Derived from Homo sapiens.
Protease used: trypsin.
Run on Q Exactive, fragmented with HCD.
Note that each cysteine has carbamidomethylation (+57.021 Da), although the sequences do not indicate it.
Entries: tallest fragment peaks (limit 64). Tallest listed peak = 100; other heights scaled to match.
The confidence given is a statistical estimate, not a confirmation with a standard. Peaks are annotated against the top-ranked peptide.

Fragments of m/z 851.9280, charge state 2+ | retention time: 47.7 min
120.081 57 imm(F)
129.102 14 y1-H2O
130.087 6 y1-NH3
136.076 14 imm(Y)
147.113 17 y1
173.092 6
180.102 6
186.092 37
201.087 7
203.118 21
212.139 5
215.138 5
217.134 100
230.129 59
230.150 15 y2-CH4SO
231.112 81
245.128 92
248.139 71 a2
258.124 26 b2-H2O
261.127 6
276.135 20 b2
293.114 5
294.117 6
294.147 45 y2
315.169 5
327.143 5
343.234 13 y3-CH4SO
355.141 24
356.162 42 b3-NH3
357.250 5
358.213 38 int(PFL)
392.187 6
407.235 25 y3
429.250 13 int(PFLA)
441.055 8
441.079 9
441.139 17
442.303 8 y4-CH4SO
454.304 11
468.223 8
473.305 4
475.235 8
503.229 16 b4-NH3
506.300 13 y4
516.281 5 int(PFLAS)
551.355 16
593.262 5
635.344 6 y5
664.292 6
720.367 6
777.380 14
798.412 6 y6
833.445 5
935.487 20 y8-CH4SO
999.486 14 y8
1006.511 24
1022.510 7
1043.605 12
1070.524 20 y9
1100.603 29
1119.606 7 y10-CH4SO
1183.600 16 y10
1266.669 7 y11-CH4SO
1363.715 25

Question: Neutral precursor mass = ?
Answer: Applying (m/z − 1.00728) × 2 yields 1701.841 Da.

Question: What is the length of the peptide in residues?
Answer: It has 14 residues.

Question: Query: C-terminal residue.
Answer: K, lysine.

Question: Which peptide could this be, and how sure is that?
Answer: QFPFLASNYEVIM[+15.9949]K (confidence 99%)

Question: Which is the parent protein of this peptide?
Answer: DNA-directed RNA polymerase I subunit RPA1 (POLR1A, O95602), residues 1036 to 1049.

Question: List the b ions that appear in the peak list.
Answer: b2.

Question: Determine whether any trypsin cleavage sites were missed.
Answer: None present.